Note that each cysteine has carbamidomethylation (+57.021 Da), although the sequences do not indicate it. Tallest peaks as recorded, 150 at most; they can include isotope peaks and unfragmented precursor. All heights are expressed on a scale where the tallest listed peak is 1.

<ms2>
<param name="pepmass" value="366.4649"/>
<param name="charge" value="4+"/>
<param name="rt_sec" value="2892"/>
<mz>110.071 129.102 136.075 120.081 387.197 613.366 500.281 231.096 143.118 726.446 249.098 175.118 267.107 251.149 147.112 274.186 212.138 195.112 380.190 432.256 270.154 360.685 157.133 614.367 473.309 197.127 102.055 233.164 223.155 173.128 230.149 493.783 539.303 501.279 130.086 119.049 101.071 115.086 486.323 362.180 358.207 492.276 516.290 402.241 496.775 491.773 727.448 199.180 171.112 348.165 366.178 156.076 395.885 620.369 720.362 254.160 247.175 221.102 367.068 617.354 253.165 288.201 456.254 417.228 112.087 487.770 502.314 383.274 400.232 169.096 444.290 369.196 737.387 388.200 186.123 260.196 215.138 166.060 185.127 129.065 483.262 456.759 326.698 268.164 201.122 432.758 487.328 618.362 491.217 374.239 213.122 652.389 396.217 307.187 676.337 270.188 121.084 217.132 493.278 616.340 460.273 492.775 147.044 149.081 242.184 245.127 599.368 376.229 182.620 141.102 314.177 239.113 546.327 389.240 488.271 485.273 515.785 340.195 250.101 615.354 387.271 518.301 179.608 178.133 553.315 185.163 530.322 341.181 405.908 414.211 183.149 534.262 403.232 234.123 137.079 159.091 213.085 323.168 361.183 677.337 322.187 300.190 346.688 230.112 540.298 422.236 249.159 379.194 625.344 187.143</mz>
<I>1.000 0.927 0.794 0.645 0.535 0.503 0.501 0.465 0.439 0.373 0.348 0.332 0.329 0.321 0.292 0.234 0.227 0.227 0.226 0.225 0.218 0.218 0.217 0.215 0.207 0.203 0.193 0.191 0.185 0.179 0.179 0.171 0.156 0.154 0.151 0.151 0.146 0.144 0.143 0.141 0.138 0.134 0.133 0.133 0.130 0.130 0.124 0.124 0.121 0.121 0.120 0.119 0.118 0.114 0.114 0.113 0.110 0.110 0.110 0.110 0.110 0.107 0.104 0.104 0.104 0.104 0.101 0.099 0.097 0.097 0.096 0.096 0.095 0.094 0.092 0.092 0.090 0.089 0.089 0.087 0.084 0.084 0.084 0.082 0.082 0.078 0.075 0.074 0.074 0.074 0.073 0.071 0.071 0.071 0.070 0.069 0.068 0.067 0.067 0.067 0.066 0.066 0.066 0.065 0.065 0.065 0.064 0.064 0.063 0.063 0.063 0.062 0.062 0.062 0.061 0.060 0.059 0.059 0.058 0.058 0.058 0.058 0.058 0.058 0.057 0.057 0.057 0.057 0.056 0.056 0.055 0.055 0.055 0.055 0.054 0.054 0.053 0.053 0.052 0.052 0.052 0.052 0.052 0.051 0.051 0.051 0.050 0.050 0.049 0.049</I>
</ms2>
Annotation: y2 +PD = 231.096, y3 +R = 387.197, y4 +L = 500.281, y5 +L = 613.366, y5(2+) = 307.187, y6 +I = 726.446, y7(2+) +H = 432.256, y8(2+) +E = 496.775, y9(2+) +L = 553.315, y10(2+) +Q = 617.354, b2 +KT = 230.149, b3 +Q = 358.207, b3(2+) = 179.608, b6 +LEH = 737.387, b6(2+) = 369.196, y2-H2O = 213.085, y8-H2O(2+) = 487.770, b2-H2O = 212.138, b2-NH3 = 213.122, b3-H2O = 340.195, b3-NH3 = 341.181, b6-NH3 = 720.362, b6-NH3(2+) = 360.685, b7-NH3(2+) = 417.228, internal LEH-H2O = 362.180, internal LEH = 380.190, internal LLR = 383.274, internal LEHI = 493.278, immonium Q = 101.071, immonium E = 102.055, immonium H = 110.071, immonium R-NH3 = 112.087, y3 M+1 = 388.200, y7(2+) M+1 = 432.758, y8-H2O(2+) M+1 = 488.271, y4 M+1 = 501.279, y5 M+1 = 614.367, y6 M+1 = 727.448
Leading candidate: KTQLEHILLRPD, probability 99%
Modifications: none
Elemental formula: C65H111N19O19
Mass error: +0.1 ppm
Backbone bonds with an ion: 9 of 11
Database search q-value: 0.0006
Observed mass: 1461.830 Da
Cleavage: one end was not made by the enzyme
Order not shown by the fragments: K1-T2, P11-D12

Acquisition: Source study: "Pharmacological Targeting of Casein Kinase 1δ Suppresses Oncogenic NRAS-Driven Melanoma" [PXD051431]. Sample from Homo sapiens. Sample details: material: cells; treatment: bait: FLAG-S-USP46; extract: tandem affinity purification (anti-FLAG then S-protein). Protein digestion was performed with trypsin. Fragment spectra were generated by HCD and measured on Q Exactive.